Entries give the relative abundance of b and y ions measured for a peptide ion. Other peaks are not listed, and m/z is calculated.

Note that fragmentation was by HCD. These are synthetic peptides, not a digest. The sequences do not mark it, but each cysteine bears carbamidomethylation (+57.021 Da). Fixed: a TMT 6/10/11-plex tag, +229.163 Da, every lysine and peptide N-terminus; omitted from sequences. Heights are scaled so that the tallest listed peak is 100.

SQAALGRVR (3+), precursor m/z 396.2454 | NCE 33
175.1190,36 y1
244.1586,5 y4 2+
274.1874,9 y2
300.7007,7 y5 2+
317.2022,7 b1
336.2192,6 y6 2+
371.7378,5 y7 2+
435.7670,12 y8 2+
445.2608,46 b2
457.2745,35 b7 2+
487.3099,13 y4
506.8087,10 b8 2+
516.2979,100 b3
587.3350,40 b4
600.3940,8 y5
671.4311,5 y6
700.4191,4 b5
742.4683,2 y7

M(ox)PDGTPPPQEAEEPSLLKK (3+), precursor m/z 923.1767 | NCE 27
367.2704,4 y2 2+
376.2757,15 y1
377.2056,56 b1
423.8125,4 y3 2+
480.3545,4 y4 2+
572.3969,100 y6 2+
589.2853,24 b3
636.9182,28 y7 2+
646.3068,3 b4
701.4395,7 y8 2+
733.5336,9 y2
736.9581,13 y9 2+
747.3544,71 b5
801.4794,4 y10 2+
844.4072,2 b6
846.6177,7 y3
914.0350,6 y12 2+
959.7018,2 y4
962.5614,12 y13 2+
1011.0878,55 y14 2+
1046.7338,3 y5
1061.6117,1 y15 2+
1090.1223,12 y16 2+
1143.7865,25 y6
1166.5713,1 b9
1196.1622,16 y18 2+
1295.6139,1 b10
1472.9088,2 y9
1495.6936,1 b12
1624.7362,3 b13

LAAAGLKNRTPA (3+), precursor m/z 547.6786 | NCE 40
187.1077,100 y2
288.1554,11 y3
343.2543,60 b1
414.2914,45 b2
444.2565,6 y4
485.3285,56 b3
514.8243,3 y7 2+
542.3682,54 b7 2+
543.3351,13 y8 2+
556.3656,26 b4
558.2994,11 y5
578.8536,13 y9 2+
599.3896,36 b8 2+
613.3871,46 b5
614.3722,35 y10 2+
649.8907,50 y11 2+
677.4402,3 b9 2+
726.4711,9 b6
915.5573,3 y6
1085.6628,8 y8
1156.7000,6 y9
1227.7371,5 y10
1298.7742,4 y11